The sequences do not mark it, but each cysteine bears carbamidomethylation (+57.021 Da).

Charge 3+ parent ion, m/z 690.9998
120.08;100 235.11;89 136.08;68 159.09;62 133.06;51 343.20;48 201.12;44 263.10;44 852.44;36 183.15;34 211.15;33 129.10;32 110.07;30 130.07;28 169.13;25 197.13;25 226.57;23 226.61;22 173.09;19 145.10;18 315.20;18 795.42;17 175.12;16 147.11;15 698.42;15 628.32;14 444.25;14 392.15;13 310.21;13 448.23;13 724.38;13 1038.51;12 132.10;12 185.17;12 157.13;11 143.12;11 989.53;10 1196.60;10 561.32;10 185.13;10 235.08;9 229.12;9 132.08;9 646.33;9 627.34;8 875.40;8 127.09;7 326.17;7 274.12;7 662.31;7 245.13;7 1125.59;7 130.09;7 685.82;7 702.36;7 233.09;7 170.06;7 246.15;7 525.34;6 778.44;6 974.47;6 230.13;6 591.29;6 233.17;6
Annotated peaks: y1 at 175.12 | y3 at 448.23 | y4 at 561.32 | y5 at 724.38 | y6 at 795.42 | y7 at 852.44 | y8 at 1038.51 | y10 at 1196.60 | b2 at 173.09 | b9 at 875.40 | y2-NH3 at 245.13 | a2 at 145.10 | immonium Y at 136.08 | immonium W at 159.09
Match: TALDTGCGVASWGAYLWSR - 0.99
Theoretical neutral mass: 2069.9629 Da | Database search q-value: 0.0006 | From protein: Probable methyltransferase PMT2 (At1g26850, B9DFI7) | Position in protein: 210-228

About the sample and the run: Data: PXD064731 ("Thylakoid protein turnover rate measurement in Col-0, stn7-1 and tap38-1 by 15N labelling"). Organism: Arabidopsis thaliana. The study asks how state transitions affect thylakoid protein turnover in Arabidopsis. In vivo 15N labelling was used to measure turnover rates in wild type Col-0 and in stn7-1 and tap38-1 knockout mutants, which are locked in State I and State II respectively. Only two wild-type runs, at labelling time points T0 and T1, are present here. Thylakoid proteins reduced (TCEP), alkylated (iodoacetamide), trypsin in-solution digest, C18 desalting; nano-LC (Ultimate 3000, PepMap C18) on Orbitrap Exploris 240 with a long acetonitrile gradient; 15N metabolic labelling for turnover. Experimental condition: strain: Col-0; genotype: wild type; treatment: 15N metabolic labelling. Proteolysis was carried out with trypsin. For these measurements the instrument was Orbitrap Exploris 240 and fragmentation was done by HCD.